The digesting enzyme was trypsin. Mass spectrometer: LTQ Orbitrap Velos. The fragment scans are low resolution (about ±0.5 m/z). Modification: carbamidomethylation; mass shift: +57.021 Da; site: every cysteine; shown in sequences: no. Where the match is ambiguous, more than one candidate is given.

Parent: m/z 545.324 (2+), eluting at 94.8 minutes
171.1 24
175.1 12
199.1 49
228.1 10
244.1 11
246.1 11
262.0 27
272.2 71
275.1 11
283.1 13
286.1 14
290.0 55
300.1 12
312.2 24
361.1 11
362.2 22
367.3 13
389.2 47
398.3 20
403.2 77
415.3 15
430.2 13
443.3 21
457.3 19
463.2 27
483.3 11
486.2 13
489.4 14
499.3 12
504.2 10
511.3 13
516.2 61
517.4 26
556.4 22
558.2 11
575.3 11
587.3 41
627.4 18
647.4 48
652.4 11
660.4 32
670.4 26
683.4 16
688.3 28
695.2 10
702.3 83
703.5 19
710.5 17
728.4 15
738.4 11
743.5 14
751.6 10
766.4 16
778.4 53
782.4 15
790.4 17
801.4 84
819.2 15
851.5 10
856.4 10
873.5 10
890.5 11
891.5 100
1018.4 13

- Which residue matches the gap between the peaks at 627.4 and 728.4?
  Taking the difference yields 101.0, in agreement with threonine (T), residue mass 101.0.

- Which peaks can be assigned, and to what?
  362.2 y4+ | 463.2 y5+ +T | 647.4 y7+ +IA | 778.4 y8+ +M | 891.5 y9+ +L | 199.1 b2+ +VV | 312.2 b3+ +L | 443.3 b4+ +M | 556.4 b5+ +I | 627.4 b6+ +A | 728.4 b7+ +T | 856.4 b9+ +GA | 873.5 y9-H2O+ | 710.5 b7-H2O+ | 171.1 a2+ | 415.3 a4+

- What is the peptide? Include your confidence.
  {"VVLMIATGASK": "99%"}

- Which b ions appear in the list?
  b2, b3, b4, b5, b6, b7 and b9.